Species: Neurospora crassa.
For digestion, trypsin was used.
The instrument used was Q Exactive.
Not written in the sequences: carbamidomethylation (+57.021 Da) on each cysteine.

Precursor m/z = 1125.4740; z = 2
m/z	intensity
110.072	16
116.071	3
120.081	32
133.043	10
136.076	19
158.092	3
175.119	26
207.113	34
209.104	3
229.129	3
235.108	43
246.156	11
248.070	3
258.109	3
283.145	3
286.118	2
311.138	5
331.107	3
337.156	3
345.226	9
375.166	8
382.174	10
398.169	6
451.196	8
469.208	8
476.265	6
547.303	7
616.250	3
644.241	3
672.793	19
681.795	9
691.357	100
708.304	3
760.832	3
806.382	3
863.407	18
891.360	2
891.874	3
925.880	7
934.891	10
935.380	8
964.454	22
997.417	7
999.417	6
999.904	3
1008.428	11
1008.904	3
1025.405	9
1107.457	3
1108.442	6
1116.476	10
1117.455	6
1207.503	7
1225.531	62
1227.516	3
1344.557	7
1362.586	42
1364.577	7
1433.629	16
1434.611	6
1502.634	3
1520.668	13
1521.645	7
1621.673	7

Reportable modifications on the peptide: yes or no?
The answer is no.

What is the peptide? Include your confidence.
AYFSCTSAHTCTGDGSAMVAR
Conf.: 99%

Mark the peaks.
imm. H 110.072
imm. F 120.081
imm. C(cam) 133.043
imm. Y 136.076
y1-NH3 158.092
y1 175.119
a2 207.113
int. AH 209.104
y2-NH3 229.129
b2 235.108
y2 246.156
int. SC 248.070
int. YF-CO 283.145
int. YF 311.138
y3 345.226
b3 382.174
int. YFS 398.169
b4-H2O 451.196
b4 469.208
y4 476.265
y5 547.303
y13-H2O++ 672.793
y13++ 681.795
y7 691.357
y14-H2O++ 708.304
y15++ 760.832
y8 806.382
y9 863.407
y18-H2O++ 925.880
y18++ 934.891
y10 964.454
a9 997.417
y19-H2O++ 999.417
y19-NH3++ 999.904
y19++ 1008.428
b9 1025.405
y11-NH3 1107.457
b10-H2O 1108.442
precursor-H2O++ 1116.476
y12 1225.531
y13 1362.586
y14 1433.629
y15-H2O 1502.634
y15 1520.668

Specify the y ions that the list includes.
y1, y2, y3, y4, y5, y7, y8, y9, y10, y12, y13, y14, y15, y18 and y19.